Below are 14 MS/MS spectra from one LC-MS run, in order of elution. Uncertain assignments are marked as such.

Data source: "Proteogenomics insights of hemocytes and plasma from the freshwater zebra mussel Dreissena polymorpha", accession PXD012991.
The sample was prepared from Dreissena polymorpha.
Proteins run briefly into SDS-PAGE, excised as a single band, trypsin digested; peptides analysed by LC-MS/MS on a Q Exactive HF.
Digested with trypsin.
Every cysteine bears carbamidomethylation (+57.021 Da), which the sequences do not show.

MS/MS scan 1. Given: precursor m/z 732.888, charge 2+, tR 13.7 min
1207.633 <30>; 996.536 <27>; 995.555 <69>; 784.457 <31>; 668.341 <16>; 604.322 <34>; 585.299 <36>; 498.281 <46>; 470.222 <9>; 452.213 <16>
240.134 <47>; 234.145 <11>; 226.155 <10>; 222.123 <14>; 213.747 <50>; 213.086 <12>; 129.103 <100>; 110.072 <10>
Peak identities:
234.145  y2
784.457  y7
995.555  y9
498.281  y9^2
1207.633  y11
604.322  y11^2
470.222  b4
129.103  y1-18
240.134  b2-18
452.213  b4-18
213.086  int PD
226.155  int KP
Candidate: EKPDPNPKPEVSK
Confidence: 90%
PTMs: none; Monoisotopic mass: 1463.7620 Da; Protein match: K Homology domain-containing protein (DPMN_093923, A0A9D4L6N8); Protein's organism: Dreissena polymorpha; Measured neutral mass: 1463.761 Da; Stretches of unproven order: E1-K2, P3-D4, P5-N6, P7-V11, S12-K13

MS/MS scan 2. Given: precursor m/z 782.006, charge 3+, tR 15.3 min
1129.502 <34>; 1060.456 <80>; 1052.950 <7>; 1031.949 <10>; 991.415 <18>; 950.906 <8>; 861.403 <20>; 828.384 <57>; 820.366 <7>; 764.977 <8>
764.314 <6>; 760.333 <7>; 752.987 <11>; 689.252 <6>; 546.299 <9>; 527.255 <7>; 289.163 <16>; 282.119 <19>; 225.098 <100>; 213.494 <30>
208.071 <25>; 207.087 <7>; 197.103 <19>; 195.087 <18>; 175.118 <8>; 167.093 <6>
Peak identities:
175.118  y1
289.163  y2
546.299  y4
861.403  y7
1129.502  y9
828.384  y14^2
1031.949  y17^2
1060.456  y18^2
225.098  b2
282.119  b3
689.252  b6
207.087  b2-18
197.103  a2
167.093  int HG-28
195.087  int HG
Candidate: SHGYEDTRPGDMHGEEKENR
Confidence: 90%
PTMs: none; Monoisotopic mass: 2342.9934 Da; Protein match: RRM domain-containing protein (DPMN_076466, A0A9D4BQJ2); Protein's organism: Dreissena polymorpha; Measured neutral mass: 2342.996 Da; Stretches of unproven order: S1-H2, Y4-D6, T7-D11, M12-H13, G14-E16, K17-E18

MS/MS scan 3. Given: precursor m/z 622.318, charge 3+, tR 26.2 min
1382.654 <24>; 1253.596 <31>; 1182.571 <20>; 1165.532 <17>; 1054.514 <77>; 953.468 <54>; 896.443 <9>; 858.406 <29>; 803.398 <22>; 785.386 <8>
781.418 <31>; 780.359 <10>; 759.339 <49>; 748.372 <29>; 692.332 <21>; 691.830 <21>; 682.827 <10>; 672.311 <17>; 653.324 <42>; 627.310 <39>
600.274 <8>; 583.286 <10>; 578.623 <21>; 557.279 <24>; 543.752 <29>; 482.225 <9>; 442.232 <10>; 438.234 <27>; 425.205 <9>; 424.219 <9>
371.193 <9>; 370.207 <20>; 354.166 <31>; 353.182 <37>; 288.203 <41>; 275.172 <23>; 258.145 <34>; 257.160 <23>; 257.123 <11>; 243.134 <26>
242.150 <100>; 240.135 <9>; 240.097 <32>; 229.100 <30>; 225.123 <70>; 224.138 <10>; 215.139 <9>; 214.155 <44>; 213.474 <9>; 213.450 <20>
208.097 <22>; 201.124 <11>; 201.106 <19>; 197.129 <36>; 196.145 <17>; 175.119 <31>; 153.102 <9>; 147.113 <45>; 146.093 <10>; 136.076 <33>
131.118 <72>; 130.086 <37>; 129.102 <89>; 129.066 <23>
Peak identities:
147.113  y1
275.172  y2
438.234  y3
653.324  y5
781.418  y6
896.443  y7
953.468  y8
1054.514  y9
1182.571  y10
627.310  y11^2
1382.654  y12
691.830  y12^2
748.372  y13^2
242.150  b2
370.207  b3
129.102  y1-18
130.086  y1-17
257.160  y2-18
258.145  y2-17
682.827  y12-18^2
803.398  y14-18^2
224.138  b2-18
225.123  b2-17
353.182  b3-17
214.155  a2
215.139  int LE-28
243.134  int LE
257.123  int QQ
371.193  int QLE
442.232  int QLEA
136.076  imm Y
692.332  y12^2 iso1
Candidate: IQQLEAQTGDKSQYQK
Confidence: 99%
PTMs: none; Monoisotopic mass: 1863.9327 Da; Protein match: Uncharacterized protein (DPMN_088340, A0A9D4QX75); Protein's organism: Dreissena polymorpha; Measured neutral mass: 1863.932 Da; Stretches of unproven order: I1-Q2, S12-Q13

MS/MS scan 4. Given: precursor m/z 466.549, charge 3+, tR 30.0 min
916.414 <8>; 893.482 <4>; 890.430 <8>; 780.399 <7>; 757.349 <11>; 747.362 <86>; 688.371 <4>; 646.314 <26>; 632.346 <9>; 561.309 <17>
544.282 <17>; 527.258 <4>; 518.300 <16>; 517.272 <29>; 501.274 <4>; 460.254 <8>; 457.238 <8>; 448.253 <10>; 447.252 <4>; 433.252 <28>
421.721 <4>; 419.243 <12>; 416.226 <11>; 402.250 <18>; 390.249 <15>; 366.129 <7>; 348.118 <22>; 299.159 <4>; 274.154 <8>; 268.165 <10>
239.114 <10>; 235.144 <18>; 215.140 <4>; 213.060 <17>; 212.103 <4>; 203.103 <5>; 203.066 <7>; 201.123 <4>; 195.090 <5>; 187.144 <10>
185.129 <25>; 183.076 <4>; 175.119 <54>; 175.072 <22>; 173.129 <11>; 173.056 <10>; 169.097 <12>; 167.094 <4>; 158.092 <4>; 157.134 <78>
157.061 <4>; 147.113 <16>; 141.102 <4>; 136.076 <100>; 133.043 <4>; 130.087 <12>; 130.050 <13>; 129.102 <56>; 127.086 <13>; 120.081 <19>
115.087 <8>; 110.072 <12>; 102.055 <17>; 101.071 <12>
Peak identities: no ion series assigned
Candidate: unknown
Measured neutral mass: 1396.625 Da

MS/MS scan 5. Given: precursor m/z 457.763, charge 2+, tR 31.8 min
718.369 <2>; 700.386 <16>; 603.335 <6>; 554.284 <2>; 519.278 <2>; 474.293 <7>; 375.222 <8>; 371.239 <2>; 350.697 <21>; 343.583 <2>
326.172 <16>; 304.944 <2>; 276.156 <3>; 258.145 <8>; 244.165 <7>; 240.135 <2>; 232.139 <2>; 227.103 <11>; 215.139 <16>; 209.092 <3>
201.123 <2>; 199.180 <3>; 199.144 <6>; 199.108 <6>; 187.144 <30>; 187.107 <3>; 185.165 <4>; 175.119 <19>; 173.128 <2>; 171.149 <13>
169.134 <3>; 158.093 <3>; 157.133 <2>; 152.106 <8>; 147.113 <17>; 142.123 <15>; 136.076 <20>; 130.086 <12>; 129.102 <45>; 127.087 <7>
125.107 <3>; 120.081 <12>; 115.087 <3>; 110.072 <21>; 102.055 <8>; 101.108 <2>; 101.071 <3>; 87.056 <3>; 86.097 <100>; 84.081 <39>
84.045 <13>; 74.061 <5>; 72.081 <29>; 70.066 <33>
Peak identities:
147.113  y1
276.156  y2
375.222  y3
474.293  y4
603.335  y5
700.386  y6
350.697  y6^2
215.139  b2
129.102  y1-18
130.086  y1-17
258.145  y2-18
187.144  a2
171.149  int VV-28
199.108  int TP
199.144  int VV
209.092  int PE-18
227.103  int PE
326.172  int PEV
554.284  int PEVVE
70.066  imm P
72.081  imm V
74.061  imm T
84.045  imm E-18
84.081  imm K-17
86.097  imm L/I
101.108  imm K
102.055  imm E
Candidate: LTPEVVEK
Confidence: 95%
PTMs: none; Monoisotopic mass: 913.5120 Da; Protein match: 2'-phosphotransferase (DPMN_099354, A0A9D4LDW4); Protein's organism: Dreissena polymorpha; Measured neutral mass: 913.511 Da; Stretches of unproven order: L1-T2

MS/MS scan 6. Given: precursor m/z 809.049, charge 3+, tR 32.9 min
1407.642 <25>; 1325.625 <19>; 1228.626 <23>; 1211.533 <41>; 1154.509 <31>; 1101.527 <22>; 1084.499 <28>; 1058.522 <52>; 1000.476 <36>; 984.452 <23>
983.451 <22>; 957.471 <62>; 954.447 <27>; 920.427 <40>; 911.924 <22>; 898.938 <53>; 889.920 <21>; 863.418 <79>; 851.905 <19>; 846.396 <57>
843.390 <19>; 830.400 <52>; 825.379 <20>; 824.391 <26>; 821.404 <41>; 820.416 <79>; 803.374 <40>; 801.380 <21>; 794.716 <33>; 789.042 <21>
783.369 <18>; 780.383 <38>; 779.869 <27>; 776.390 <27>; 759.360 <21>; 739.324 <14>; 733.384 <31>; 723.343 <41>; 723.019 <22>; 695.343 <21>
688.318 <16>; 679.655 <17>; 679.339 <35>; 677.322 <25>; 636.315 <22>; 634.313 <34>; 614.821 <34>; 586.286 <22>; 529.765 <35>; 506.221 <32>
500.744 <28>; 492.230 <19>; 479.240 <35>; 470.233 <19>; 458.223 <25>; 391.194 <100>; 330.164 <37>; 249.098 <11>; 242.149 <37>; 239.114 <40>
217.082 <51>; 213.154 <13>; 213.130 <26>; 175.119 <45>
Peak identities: no ion series assigned
Candidate: not identified
Measured neutral mass: 2424.125 Da

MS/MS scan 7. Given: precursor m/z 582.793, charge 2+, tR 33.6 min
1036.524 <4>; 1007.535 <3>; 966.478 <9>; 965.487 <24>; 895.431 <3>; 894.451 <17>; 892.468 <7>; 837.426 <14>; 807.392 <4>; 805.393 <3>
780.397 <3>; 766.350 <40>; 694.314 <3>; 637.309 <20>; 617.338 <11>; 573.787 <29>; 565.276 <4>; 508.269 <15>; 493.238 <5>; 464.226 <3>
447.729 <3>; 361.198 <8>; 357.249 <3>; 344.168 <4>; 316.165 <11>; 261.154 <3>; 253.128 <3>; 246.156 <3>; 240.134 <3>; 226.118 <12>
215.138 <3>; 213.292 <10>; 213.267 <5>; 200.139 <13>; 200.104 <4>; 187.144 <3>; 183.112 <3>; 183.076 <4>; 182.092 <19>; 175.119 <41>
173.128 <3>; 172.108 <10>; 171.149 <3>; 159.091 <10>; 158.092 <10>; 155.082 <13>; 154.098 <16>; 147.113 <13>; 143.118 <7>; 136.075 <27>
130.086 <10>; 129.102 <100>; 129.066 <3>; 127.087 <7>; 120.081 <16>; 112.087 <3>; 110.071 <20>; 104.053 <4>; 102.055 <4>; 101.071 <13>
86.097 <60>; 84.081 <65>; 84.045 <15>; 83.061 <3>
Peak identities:
175.119  y1
361.198  y2
508.269  y3
637.309  y4
766.350  y5
894.451  y6
447.729  y6^2
965.487  y7
1036.524  y8
200.104  b2
158.092  y1-17
182.092  b2-18
183.076  b2-17
253.128  b3-18
101.071  a1
172.108  a2
573.787  parent-18^2
84.045  imm E-18
84.081  imm K-17
102.055  imm E
112.087  imm R-17
120.081  imm F
159.091  imm W
Candidate: QAAKEEFWR
Confidence: 99%
PTMs: none; Monoisotopic mass: 1163.5724 Da; Protein match: DZF domain-containing protein (DPMN_110979, A0A9D4QNK2); Protein's organism: Dreissena polymorpha; Measured neutral mass: 1163.571 Da; Stretches of unproven order: none
Further peaks fit a co-eluting peptide: VNNKGQVGLGYSQNIR, 3+, precursor 582.98. Ions: y5 617.338, y6 780.397, y7 837.426, y9 1007.535

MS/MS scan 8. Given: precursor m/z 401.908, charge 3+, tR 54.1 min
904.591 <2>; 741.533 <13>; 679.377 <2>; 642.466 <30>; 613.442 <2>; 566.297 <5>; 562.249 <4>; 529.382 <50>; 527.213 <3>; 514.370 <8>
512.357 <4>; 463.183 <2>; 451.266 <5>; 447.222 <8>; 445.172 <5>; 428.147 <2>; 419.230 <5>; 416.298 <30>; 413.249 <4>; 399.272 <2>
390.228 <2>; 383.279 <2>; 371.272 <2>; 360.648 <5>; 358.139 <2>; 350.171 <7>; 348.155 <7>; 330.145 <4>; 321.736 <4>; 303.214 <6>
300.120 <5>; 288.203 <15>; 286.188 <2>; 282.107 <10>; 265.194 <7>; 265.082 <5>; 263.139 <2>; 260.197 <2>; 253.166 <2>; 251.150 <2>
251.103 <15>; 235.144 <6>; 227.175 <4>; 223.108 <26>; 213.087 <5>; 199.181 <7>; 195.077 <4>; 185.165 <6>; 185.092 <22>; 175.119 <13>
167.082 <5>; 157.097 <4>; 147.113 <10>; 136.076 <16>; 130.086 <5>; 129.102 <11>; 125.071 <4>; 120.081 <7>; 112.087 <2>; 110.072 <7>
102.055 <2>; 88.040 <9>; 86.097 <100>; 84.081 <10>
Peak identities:
147.113  y1
260.197  y2
416.298  y3
529.382  y4
265.194  y4^2
642.466  y5
321.736  y5^2
562.249  b4
129.102  y1-18
130.086  y1-17
399.272  y3-17
512.357  y4-17
199.181  int IL-28
227.175  int IL
383.279  int ILR
84.081  imm K-17
86.097  imm L/I
112.087  imm R-17
120.081  imm F
Candidate: [Gln->pyro-Glu]-QFRM[Oxidation]ILRLK
Confidence: 65%
Not ruled out: something unlisted, probability 35%
Measured neutral mass: 1202.702 Da

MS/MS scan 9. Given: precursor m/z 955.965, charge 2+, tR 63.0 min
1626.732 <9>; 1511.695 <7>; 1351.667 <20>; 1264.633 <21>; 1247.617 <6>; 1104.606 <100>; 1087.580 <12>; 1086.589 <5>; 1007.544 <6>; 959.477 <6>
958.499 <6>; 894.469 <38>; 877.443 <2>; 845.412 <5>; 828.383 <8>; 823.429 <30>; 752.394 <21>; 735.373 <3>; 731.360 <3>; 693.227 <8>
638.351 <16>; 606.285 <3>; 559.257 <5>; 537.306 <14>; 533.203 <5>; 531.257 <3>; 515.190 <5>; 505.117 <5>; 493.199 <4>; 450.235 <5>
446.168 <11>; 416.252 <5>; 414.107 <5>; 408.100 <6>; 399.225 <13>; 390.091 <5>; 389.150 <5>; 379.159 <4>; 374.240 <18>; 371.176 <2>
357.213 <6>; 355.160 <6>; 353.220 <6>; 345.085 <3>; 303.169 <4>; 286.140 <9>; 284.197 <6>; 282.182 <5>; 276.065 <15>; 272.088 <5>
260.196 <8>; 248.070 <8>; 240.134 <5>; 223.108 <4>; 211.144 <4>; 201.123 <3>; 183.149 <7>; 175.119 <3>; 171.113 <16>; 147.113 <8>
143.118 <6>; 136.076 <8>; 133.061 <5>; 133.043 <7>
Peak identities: no ion series assigned
Candidate: no reliable match
Measured neutral mass: 1909.915 Da
Some peaks fit a peptide that may have been co-isolated: IGIDCSCPIAANTYNLK, 2+, precursor 955.46. Ions: y1 147.113, b2 171.113, y2 260.196, b3 284.197, y3 374.240, b4 399.225, y4 537.306, b5 559.257, y5 638.351, y6 752.394, y7 823.429, y8 894.469, y10 1104.606, y11 1264.633, y12 1351.667, y13 1511.695, y14 1626.732

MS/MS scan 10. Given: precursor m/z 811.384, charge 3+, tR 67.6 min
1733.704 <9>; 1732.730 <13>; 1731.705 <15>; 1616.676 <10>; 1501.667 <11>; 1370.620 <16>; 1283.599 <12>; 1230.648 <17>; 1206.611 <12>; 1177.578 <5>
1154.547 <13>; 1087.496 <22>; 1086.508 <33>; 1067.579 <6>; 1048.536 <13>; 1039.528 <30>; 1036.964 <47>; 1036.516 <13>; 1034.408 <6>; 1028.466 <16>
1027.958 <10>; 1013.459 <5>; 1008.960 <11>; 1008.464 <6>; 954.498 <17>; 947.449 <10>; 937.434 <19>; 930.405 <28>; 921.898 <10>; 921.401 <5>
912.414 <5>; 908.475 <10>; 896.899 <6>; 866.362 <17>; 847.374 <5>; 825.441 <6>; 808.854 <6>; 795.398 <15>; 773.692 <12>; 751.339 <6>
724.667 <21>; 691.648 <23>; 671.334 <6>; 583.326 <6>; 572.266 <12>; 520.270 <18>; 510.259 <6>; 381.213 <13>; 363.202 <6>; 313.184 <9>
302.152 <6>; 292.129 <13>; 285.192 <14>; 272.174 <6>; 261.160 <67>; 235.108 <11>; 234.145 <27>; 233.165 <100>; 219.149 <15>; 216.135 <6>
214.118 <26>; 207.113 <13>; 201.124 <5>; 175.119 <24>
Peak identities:
234.145  y2
381.213  y3
510.259  y4
795.398  y6
908.475  y7
1039.528  y8
520.270  y8^2
1154.547  y9
1283.599  y10
1370.620  y11
1501.667  y12
751.339  y12^2
1616.676  y13
808.854  y13^2
1731.705  y14
866.362  y14^2
930.405  y15^2
1008.464  y17^2
1036.964  y18^2
691.648  y18^3
1086.508  y19^2
724.667  y19^3
773.692  y20^3
261.160  b2
216.135  y2-18
363.202  y3-18
921.401  y15-18^2
921.898  y15-17^2
1027.958  y18-18^2
1028.466  y18-17^2
233.165  a2
207.113  int FS-28
214.118  int VGG
235.108  int FS
285.192  int GVK
1008.960  y17^2 iso1
Candidate: LFVGGVKDDMSEDMIREEFSK
Confidence: 90%
PTMs: none; Monoisotopic mass: 2431.1399 Da; Protein match: RRM domain-containing protein (DPMN_017848, A0A9D4S7U8); Protein's organism: Dreissena polymorpha; Measured neutral mass: 2431.130 Da; Stretches of unproven order: G5-V6, R16-E17, S20-K21

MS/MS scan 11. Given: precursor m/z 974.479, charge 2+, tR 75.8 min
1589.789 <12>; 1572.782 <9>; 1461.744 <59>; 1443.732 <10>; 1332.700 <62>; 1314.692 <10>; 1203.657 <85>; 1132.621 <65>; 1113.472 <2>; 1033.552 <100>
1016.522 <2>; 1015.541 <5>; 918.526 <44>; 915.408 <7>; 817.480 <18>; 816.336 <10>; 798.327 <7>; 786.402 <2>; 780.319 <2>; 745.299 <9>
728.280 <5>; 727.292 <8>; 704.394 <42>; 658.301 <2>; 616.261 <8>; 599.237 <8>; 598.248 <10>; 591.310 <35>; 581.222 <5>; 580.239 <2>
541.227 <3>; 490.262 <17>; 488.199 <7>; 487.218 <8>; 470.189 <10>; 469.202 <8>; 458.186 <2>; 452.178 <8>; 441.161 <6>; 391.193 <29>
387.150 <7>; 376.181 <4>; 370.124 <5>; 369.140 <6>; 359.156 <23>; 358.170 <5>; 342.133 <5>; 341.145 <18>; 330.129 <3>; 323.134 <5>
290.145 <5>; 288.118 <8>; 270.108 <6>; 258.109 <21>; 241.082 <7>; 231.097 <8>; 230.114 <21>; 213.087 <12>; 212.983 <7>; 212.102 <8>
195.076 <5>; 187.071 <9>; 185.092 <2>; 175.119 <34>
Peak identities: no ion series assigned
Candidate: no peptide assigned
Measured neutral mass: 1946.943 Da

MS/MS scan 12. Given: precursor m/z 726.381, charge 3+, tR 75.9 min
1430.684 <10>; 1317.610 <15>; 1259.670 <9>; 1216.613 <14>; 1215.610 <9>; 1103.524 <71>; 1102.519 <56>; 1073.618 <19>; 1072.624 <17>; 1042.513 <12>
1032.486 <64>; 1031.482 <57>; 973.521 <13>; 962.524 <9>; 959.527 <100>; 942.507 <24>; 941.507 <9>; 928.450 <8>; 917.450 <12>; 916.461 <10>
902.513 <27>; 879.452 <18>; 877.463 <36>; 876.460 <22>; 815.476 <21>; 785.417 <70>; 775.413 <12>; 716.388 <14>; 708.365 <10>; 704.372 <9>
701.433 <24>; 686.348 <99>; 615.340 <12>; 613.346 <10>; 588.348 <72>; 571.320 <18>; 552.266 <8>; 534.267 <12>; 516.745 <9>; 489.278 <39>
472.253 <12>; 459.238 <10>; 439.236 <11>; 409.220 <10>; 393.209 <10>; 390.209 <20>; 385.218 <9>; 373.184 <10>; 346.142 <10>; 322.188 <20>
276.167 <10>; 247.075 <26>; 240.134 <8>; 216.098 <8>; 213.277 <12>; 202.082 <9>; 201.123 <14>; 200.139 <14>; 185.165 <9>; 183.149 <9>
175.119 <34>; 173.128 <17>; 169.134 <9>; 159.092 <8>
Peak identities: no ion series assigned
Candidate: none found
Measured neutral mass: 2176.121 Da

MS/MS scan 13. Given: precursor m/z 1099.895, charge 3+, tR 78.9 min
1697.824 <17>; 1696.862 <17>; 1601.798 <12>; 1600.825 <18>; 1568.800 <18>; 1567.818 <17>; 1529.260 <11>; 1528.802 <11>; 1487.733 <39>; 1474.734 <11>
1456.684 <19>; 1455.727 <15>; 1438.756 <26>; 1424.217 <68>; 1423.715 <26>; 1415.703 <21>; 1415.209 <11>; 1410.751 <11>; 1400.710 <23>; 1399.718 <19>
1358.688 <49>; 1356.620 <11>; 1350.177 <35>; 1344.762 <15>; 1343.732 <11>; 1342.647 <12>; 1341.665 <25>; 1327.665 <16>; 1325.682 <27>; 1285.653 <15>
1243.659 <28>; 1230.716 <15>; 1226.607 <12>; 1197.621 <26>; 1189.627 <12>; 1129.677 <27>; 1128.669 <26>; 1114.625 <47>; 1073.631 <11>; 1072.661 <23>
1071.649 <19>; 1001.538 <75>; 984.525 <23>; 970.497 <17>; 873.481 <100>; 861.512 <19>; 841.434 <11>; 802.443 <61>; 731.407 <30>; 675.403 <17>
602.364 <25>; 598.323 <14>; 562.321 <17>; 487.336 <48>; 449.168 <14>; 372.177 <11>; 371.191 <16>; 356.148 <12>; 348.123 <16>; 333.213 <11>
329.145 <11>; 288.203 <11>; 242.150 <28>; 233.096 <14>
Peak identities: no ion series assigned
Candidate: no peptide assigned
Measured neutral mass: 3296.663 Da

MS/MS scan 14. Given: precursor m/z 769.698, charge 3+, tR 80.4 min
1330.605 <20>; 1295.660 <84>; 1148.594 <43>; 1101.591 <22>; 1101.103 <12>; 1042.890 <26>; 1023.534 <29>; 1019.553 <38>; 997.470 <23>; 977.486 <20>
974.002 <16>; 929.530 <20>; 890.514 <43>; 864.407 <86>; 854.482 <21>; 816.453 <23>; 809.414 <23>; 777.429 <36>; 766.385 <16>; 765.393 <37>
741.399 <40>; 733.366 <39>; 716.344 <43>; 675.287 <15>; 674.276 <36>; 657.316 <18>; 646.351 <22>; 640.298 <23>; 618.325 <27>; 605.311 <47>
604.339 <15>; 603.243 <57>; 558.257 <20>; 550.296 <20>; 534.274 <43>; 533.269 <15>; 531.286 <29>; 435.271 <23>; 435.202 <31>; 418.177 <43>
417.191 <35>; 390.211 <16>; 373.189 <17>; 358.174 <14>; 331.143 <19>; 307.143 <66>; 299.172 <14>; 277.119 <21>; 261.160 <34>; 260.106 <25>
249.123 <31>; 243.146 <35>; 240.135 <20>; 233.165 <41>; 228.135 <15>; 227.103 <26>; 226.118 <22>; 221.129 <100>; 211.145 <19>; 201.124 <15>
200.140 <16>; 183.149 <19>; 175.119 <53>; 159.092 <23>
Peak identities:
307.143  y2
435.202  y3
534.274  y4
605.311  y5
733.366  y6
864.407  y7
977.486  y8
358.174  b4
657.316  b7
997.470  b11
1330.605  b14
417.191  y3-18
418.177  y3-17
716.344  y6-17
226.118  b3-18
640.298  b7-17
299.172  int QAV
331.143  int MQA
373.189  int IMQ
603.243  int PEGGFD
Candidate: VSGNLDAPEGGFDAIMQAVQCK
Confidence: 90%
PTMs: only the fixed ones; Monoisotopic mass: 2306.0671 Da; Protein match: Integrin beta (DPMN_036861, A0A9D4MDC5); Protein's organism: Dreissena polymorpha; Measured neutral mass: 2306.072 Da; Stretches of unproven order: V1-N4, L5-A7, P8-G11, F12-A14, C21-K22